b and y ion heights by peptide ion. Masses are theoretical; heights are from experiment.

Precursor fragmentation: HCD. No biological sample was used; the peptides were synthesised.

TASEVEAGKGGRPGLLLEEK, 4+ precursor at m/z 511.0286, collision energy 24
147.113 1 y1
173.092 17 b2
260.124 1 b3
276.155 3 y2
475.612 1 y14 3+
518.626 1 y15 3+
551.649 7 y16 3+
584.838 1 y11 2+
589.320 1 b18 3+
594.663 5 y17 3+
623.674 100 y18 3+
647.353 15 y19 3+
648.885 1 y12 2+
677.396 1 y13 2+
712.915 2 y14 2+
777.436 3 y15 2+
826.970 2 y16 2+
898.524 1 y8

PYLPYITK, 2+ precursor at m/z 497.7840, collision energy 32
147.113 9 y1
248.160 21 y2
261.123 100 b2
311.184 1 y5 2+
361.245 14 y3
367.726 1 y6 2+
374.207 41 b3
471.260 2 b4
524.308 5 y4
621.361 53 y5
634.324 5 b5
734.445 26 y6
747.408 1 b6
848.455 1 b7
897.508 15 y7

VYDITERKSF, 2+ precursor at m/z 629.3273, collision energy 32
166.086 5 y1
253.118 4 y2
263.139 14 b2
378.166 31 b3
381.213 2 y3
384.206 2 y6 2+
440.748 11 y7 2+
491.250 1 b4
498.261 15 y8 2+
503.272 1 b8 2+
537.314 9 y4
546.788 6 b9 2+
579.793 29 y9 2+
666.357 12 y5
767.405 55 y6
877.441 2 b7
880.489 36 y7
995.516 100 y8
1005.536 5 b8
1158.579 23 y9

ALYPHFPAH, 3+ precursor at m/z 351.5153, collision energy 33
156.077 100 y1
185.128 4 b2
227.114 20 y2
236.121 4 y4 2+
304.651 36 y5 2+
324.167 46 y3
353.177 17 y6 2+
434.709 1 y7 2+
471.235 29 y4
608.294 5 y5
705.347 4 y6

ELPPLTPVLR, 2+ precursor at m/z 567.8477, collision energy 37
175.119 10 y1
243.134 7 b2
288.203 1 y2
293.190 2 y5 2+
340.187 1 b3
387.271 1 y3
398.258 46 y7 2+
437.239 1 b4
446.784 100 y8 2+
484.324 41 y4
550.324 1 b5
585.372 43 y5
698.456 28 y6
795.509 93 y7
892.561 27 y8

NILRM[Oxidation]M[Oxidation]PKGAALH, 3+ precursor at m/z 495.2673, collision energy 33
156.077 100 y1
228.134 13 b2
269.161 6 y2
298.679 1 y6 2+
322.681 1 b5 2+
340.198 2 y3
341.218 2 b3
347.206 4 y7 2+
396.199 1 b6 2+
411.235 1 y4
420.723 1 y8 2+
468.257 24 y5
494.241 1 y9 2+
497.319 3 b4
537.283 2 b9 2+
572.292 1 y10 2+
572.802 3 b10 2+
596.352 2 y6
608.320 4 b11 2+
628.834 5 y11 2+
644.355 2 b5
664.862 3 b12 2+
685.376 1 y12 2+
693.404 2 y7
791.390 4 b6
1016.538 1 b8

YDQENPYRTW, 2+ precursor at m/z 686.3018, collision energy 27
205.097 10 y1
279.098 14 b2
306.145 21 y2
361.685 4 y5 2+
407.156 18 b3
418.706 1 y6 2+
462.246 15 y3
533.733 5 b8 2+
536.199 13 b4
547.257 6 y8 2+
584.257 3 b9 2+
604.770 1 y9 2+
625.309 8 y4
650.242 11 b5
722.362 100 y5
747.294 1 b6
836.405 43 y6
910.358 1 b7
965.448 23 y7
1066.459 13 b8
1093.506 10 y8
1167.506 5 b9
1208.533 8 y9

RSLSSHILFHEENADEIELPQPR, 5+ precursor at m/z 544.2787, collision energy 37
175.119 16 y1
249.145 18 y4 2+
272.172 22 y2
305.687 5 y5 2+
334.677 13 b6 2+
391.219 6 b7 2+
400.230 5 y3
479.581 9 b12 3+
497.283 100 y4
517.595 10 b13 3+
541.274 5 b14 3+
579.617 26 b15 3+
610.367 13 y5
654.346 8 b11 2+
668.347 6 b6
718.868 7 b12 2+
739.410 13 y6
775.889 10 b13 2+
781.432 6 b7
811.408 7 b14 2+
868.921 25 b15 2+
894.516 10 b8
933.442 21 b16 2+
1041.584 15 b9

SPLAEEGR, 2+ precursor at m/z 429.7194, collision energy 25
175.119 8 y1
185.092 35 b2
232.140 12 y2
298.176 24 b3
361.183 10 y3
369.213 12 b4
386.203 78 y7 2+
490.226 40 y4
561.263 100 y5
674.347 90 y6

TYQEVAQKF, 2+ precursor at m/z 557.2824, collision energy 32
166.086 16 y1
265.118 60 b2
294.181 94 y2
296.676 4 y5 2+
393.177 26 b3
422.240 25 y3
425.227 6 y7 2+
493.277 71 y4
506.759 5 y8 2+
522.219 29 b4
592.345 50 y5
621.288 9 b5
692.325 6 b6
721.388 70 y6
820.384 2 b7
849.446 100 y7
1012.510 9 y8